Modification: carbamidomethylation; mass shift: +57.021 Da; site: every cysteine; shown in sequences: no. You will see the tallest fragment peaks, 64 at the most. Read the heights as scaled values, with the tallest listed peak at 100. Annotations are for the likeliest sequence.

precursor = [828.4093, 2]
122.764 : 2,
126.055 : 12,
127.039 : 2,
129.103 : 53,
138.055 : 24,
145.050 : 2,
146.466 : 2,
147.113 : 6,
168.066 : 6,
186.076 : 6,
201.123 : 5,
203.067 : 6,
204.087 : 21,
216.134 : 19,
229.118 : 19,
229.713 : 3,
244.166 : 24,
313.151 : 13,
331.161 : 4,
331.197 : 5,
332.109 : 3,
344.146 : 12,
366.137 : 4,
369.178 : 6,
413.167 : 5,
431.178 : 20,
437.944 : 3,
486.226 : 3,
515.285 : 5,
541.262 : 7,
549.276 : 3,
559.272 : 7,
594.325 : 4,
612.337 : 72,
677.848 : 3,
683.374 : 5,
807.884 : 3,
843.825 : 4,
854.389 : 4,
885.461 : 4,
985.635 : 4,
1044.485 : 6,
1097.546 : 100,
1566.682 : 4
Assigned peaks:
* 147.113 = y1 +K
* 244.166 = y2 +P
* 331.197 = y3 +S
* 515.285 = y5 +PS
* 612.337 = y6 +P
* 683.374 = y7 +A
* 885.461 = y9 +TT
* 1097.546 = y11 +PD
* 549.276 = y11 2+
* 229.118 = b2 +VE
* 344.146 = b3 +D
* 431.178 = b4 +S
* 559.272 = b5 +K
* 1044.485 = b10
* 129.103 = y1-H2O
* 594.325 = y6-H2O
* 413.167 = b4-H2O
* 541.262 = b5-H2O
* 854.389 = b8-H2O
* 201.123 = a2
* 203.067 = int(DS)
* 216.134 = int(SK)
* 313.151 = int(DSK-H2O)
* 331.161 = int(DSK)
* 332.109 = int(EDS)
* 369.178 = int(PPSS)
Sequence: VEDSKPDTTAPPSSPK
Certainty: confident
Chemical formula: C70H114N18O28
Matched intensity: 79%
Protein's organism: Homo sapiens

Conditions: The sample analysed here came from Homo sapiens. Fragmented by HCD.